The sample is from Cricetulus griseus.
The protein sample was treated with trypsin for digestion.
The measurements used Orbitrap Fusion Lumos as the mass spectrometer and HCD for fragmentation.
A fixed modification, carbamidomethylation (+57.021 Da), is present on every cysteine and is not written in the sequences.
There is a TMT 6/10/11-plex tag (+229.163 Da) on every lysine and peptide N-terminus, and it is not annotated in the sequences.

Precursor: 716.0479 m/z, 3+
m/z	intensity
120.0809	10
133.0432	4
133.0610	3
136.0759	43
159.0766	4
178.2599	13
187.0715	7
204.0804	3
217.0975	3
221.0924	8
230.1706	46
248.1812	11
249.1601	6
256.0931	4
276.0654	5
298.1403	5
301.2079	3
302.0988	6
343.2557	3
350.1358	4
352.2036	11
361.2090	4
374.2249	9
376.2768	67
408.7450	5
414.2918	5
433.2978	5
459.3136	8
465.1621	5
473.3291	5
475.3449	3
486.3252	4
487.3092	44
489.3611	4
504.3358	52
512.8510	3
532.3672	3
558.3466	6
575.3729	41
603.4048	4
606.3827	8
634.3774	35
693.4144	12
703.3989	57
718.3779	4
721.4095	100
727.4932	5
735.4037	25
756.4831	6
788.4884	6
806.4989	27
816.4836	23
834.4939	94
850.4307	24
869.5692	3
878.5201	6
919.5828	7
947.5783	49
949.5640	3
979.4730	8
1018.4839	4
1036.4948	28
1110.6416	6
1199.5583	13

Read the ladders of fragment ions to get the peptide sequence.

Precursor m/z = 716.0479, charge = 3+, neutral mass = 2145.122 Da.

Here is the y series, read from the C-terminus and starting from water plus a proton (19.018):
y1 376.2768: +357.2590 = K(+229.16)
y2 504.3358: +128.0590 = Q
y3 575.3729: +71.0371 = A
y4 735.4037: +160.0308 = C(+57.02)
y5 850.4307: +115.0270 = D
y6 979.4730: +129.0423 = E
y7 1036.4948: +57.0218 = G
y8 1199.5583: +163.0635 = Y
MH+ - last y ion: 946.57 = an open gap

b series (read from the N-terminus; start 1.007, a proton):
b2 374.2249: +373.2176 = a gap that may be G + S, after taking off the terminal +229.16 (this step gives no order)
b3 487.3092: +113.0843 = L/I
b4 634.3774: +147.0682 = F
b5 721.4095: +87.0321 = S
b6 834.4939: +113.0844 = L/I
b7 947.5783: +113.0844 = L/I
b8 1110.6416: +163.0633 = Y

What the steps support is [373.2176 Da]LFSLLYGEDCAQK; they leave the rest open. Leu and Ile weigh the same, so both are written L.

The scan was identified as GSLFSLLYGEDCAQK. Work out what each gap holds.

Gap 373.2176 -> [+229.1629]-GS (373.216)
Calculated mass 2145.118 Da; observed 2145.122 Da.

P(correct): 99%
Annotated peaks: 721.4095 [b5] | 834.4939 [b6] | 376.2768 [y1] | 703.3989 [b5-H2O] | 504.3358 [y2] | 947.5783 [b7] | 230.1706 [cleaved tag] | 487.3092 [b3] | 136.0759 [immonium Y] | 575.3729 [y3] | 634.3774 [b4] | 1036.4948 [y7] | 806.4989 [a6] | 735.4037 [y4] | 850.4307 [y5] | 816.4836 [b6-H2O] | 1199.5583 [y8] | 693.4144 [a5] | 120.0809 [immonium F] | 374.2249 [b2] | 979.4730 [y6] | 606.3827 [a4] | 221.0924 [internal YG] | 459.3136 [a3] | 187.0715 [internal GE] | 919.5828 [a7] | 1110.6416 [b8] | 558.3466 [y3-NH3] | 302.0988 [internal GED] | 465.1621 [internal YGED] | 276.0654 [internal DC] | 486.3252 [y2-H2O] | 350.1358 [internal YGE] | 1018.4839 [y7-H2O] | 133.0432 [immonium C(cam)] | 159.0766 [internal GE-CO] | 718.3779 [y4-NH3]